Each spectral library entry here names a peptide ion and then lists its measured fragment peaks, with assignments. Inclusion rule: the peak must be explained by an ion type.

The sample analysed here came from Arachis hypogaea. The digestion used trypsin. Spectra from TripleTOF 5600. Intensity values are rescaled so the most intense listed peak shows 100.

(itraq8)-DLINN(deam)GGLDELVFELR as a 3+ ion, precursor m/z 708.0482
* 158.0905	10 y1-NH3
* 175.1160	22 y1
* 213.1586	6 internal-LV
* 215.1365	6 internal-EL-CO
* 217.0815	8 internal-DE-CO
* 229.1159	7 internal-LD
* 230.0757	14 internal-NN(deam)
* 243.1311	6 internal-EL
* 245.0741	19 internal-DE
* 249.1230	6 internal-FE-CO
* 271.1733	10 y2-NH3
* 277.1175	14 internal-FE
* 288.2001	34 y2
* 305.2085	7 cleaved tag
* 417.2418	13 y3
* 420.2366	100 b1
* 457.2277	6 internal-DELV
* 505.3232	19 a2
* 533.3184	77 b2
* 547.2844	7 y4-NH3
* 564.3143	48 y4
* 618.4166	6 a3
* 646.4034	49 b3
* 663.3845	39 y5
* 760.4525	16 b4
* 776.4581	21 y6
* 875.4677	14 b5
* 887.5068	5 y7-H2O
* 905.5090	26 y7
* 932.5034	5 b6
* 971.5107	6 b7-H2O
* 989.5116	23 b7
* 1020.5405	27 y8
Conf.: 0.98

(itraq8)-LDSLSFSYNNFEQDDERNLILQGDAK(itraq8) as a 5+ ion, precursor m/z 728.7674
* 136.0750	75 imm(Y)
* 201.1231	9 internal-SL
* 223.1069	29 internal-SY-CO
* 251.1012	8 internal-SY
* 305.2132	34 cleaved tag
* 401.1757	12 internal-DER
* 418.2948	40 b1
* 451.3149	88 y1
* 468.2675	8 y6^2+
* 522.3508	47 y2
* 533.3193	100 b2
* 592.3627	9 a3
* 602.3445	44 b3-H2O
* 620.3542	94 b3
* 637.3762	11 y3
* 694.3955	31 y4
* 715.4258	13 b4-H2O
* 733.4344	26 b4
* 792.4723	9 a5
* 802.4496	33 b5-H2O
* 804.4465	10 y5-H2O
* 820.4676	48 b5
* 822.4537	10 y5
* 967.5334	13 b6
* 1024.5303	12 y15^2+
* 1036.5627	21 b7-H2O
Conf.: 0.99